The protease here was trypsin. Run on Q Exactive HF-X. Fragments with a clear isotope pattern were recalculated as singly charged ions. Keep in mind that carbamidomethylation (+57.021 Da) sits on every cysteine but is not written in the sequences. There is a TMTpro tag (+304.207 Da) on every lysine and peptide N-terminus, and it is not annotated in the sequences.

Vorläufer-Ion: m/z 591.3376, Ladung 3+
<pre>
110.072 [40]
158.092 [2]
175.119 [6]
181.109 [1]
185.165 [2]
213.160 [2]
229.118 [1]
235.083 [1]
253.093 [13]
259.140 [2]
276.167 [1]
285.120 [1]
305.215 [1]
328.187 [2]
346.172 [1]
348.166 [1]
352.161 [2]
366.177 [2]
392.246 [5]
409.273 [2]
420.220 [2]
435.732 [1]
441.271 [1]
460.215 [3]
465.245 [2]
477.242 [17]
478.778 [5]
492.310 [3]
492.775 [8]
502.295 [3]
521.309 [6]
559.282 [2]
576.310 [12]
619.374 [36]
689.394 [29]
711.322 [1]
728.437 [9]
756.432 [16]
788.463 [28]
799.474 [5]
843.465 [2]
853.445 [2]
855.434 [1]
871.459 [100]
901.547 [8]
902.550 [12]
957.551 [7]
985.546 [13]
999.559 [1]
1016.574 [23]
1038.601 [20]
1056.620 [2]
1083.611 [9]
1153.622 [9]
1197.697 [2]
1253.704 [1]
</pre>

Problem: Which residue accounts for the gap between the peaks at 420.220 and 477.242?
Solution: The residue matching the gap of 57.022 is glycine (G), residue mass 57.021.

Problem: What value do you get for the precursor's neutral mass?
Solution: 1770.991 Da, i.e. (m/z − 1.00728) × 3.

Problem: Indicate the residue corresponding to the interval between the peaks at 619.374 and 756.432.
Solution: The peaks are 137.058 apart, matching histidine (H) with residue mass 137.059.

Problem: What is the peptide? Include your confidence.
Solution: SQVHDIVLVGGSTR, probability 0.99

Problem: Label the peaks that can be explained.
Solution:
110.072 → Imm-H
158.092 → y1-NH3
175.119 → y1
185.165 → internal-IV-CO
213.160 → internal-IV
229.118 → internal-DI
253.093 → internal-HD
259.140 → y2-NH3
276.167 → y2
305.215 → whole tag
328.187 → internal-DIV
346.172 → y3-NH3
352.161 → internal-VHD
366.177 → internal-HDI
392.246 → b1
420.220 → y4
441.271 → internal-DIVL
460.215 → y5-NH3
465.245 → internal-VHDI
477.242 → y5
492.310 → a2
492.775 → b6^2
502.295 → b2-H2O
559.282 → y6-NH3
576.310 → y6
619.374 → b3
689.394 → y7
728.437 → a4
756.432 → b4
788.463 → y8
843.465 → a5
853.445 → b5-H2O
871.459 → b5
901.547 → y9
1016.574 → y10
1083.611 → b7

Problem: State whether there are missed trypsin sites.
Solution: Missed cleavages: none.

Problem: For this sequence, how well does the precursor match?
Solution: Calculated m/z 591.3377 implies an error of -0.2 ppm.

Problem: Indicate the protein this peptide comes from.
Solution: Heat shock cognate 71 kDa protein (LOC103051671, A0A9F2WDN5), residues 340 to 353; the same sequence is also encoded elsewhere (other genes: 1).

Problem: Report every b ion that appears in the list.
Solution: b1, b3, b4, b5, b6 and b7.